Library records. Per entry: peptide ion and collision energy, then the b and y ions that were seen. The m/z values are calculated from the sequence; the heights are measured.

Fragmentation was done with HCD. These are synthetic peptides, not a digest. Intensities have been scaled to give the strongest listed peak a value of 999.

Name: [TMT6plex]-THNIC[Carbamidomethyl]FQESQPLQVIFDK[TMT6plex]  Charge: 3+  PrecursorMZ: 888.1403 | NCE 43
1) '234.64','50' "b2^2"
2) '291.66','599' "b3^2"
3) '331.22','200' "b1"
4) '348.21','370' "b4^2"
5) '376.28','999' "y1"
6) '428.22','410' "b5^2"
7) '468.28','420' "b2"
8) '491.30','340' "y2"
9) '501.76','80' "b6^2"
10) '565.78','180' "b7^2"
11) '582.32','889' "b3"
12) '630.31','110' "b8^2"
13) '638.37','669' "y3"
14) '673.82','50' "b9^2"
15) '695.40','539' "b4"
16) '751.46','460' "y4"
17) '850.52','190' "y5"
18) '855.43','350' "b5"
19) '978.58','90' "y6"
20) '1002.50','160' "b6"
21) '1091.67','30' "y7"
22) '1130.56','130' "b7"
23) '1188.72','80' "y8"
24) '1259.60','70' "b8"
25) '1346.64','20' "b9"
26) '1474.69','30' "b10"

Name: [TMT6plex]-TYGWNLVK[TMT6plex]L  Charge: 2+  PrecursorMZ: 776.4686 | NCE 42
1) '331.22','999' "b1"
2) '489.36','719' "y2"
3) '494.28','350' "b2"
4) '551.30','490' "b3"
5) '588.43','340' "y3"
6) '701.51','150' "y4"
7) '710.92','60' "b8^2"
8) '737.38','250' "b4"
9) '815.56','150' "y5"
10) '851.42','729' "b5"
11) '964.51','360' "b6"
12) '1001.63','40' "y6"
13) '1058.66','70' "y7"
14) '1063.58','170' "b7"
15) '1221.72','50' "y8"

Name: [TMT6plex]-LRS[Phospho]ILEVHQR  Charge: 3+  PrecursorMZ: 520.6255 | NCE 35
1) '175.12','759' "y1"
2) '220.62','160' "y3^2"
3) '250.18','919' "b2^2"
4) '270.16','110' "y4^2"
5) '303.18','260' "y2"
6) '333.68','999' "b3^2"
7) '334.68','50' "y5^2"
8) '343.25','120' "b1"
9) '390.22','70' "b4^2"
10) '391.22','60' "y6^2"
11) '440.24','440' "y3"
12) '446.76','200' "b5^2"
13) '499.36','50' "b2"
14) '511.29','629' "b6^2"
15) '539.30','669' "y4"
16) '560.82','170' "b7^2"
17) '629.35','70' "b8^2"
18) '668.35','629' "y5"
19) '693.38','60' "b9^2"
20) '781.43','450' "y6"
21) '894.52','350' "y7"
22) '1120.63','20' "b7"

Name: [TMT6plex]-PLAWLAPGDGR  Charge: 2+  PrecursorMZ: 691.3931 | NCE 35
1) '175.12','70' "y1"
2) '232.14','999' "y2"
3) '327.22','10' "b1"
4) '347.17','10' "y3"
5) '440.31','190' "b2"
6) '501.24','140' "y5"
7) '511.34','270' "b3"
8) '572.28','100' "y6"
9) '685.36','90' "y7"
10) '697.42','220' "b4"
11) '810.51','180' "b5"
12) '871.44','100' "y8"
13) '881.54','200' "b6"
14) '942.48','60' "y9"
15) '1055.56','20' "y10"
16) '1150.65','110' "b9"

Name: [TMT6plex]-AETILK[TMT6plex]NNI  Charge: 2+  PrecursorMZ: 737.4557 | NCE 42
1) '246.14','10' "y2"
2) '301.21','619' "b1"
3) '360.19','10' "y3"
4) '430.25','779' "b2"
5) '472.31','30' "y6^2"
6) '531.30','999' "b3"
7) '557.87','180' "b6^2"
8) '614.89','110' "b7^2"
9) '644.38','779' "b4"
10) '671.91','140' "b8^2"
11) '717.45','300' "y4"
12) '757.47','380' "b5"
13) '830.53','190' "y5"
14) '943.61','60' "y6"
15) '1044.66','70' "y7"
16) '1173.70','40' "y8"

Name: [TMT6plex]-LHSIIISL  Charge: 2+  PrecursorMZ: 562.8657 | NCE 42
1) '110.07','60' "H immonium"
2) '132.10','110' "y1"
3) '219.13','250' "y2"
4) '332.22','70' "y3"
5) '340.72','200' "b4^2"
6) '343.25','210' "b1"
7) '397.26','30' "b5^2"
8) '480.31','390' "b2"
9) '567.35','999' "b3"
10) '680.43','589' "b4"
11) '793.51','170' "b5"

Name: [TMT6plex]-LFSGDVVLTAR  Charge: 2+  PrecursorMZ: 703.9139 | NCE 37
1) '175.12','559' "y1"
2) '246.16','100' "y2"
3) '343.25','629' "b1"
4) '347.20','90' "y3"
5) '460.29','80' "y4"
6) '490.32','230' "b2"
7) '559.36','70' "y5"
8) '577.35','90' "b3"
9) '634.38','50' "b4"
10) '658.42','779' "y6"
11) '749.40','999' "b5"
12) '773.45','50' "y7"
13) '830.47','150' "y8"
14) '848.47','729' "b6"
15) '917.51','350' "y9"
16) '947.54','549' "b7"
17) '1060.62','170' "b8"
18) '1064.57','729' "y10"
19) '1161.67','60' "b9"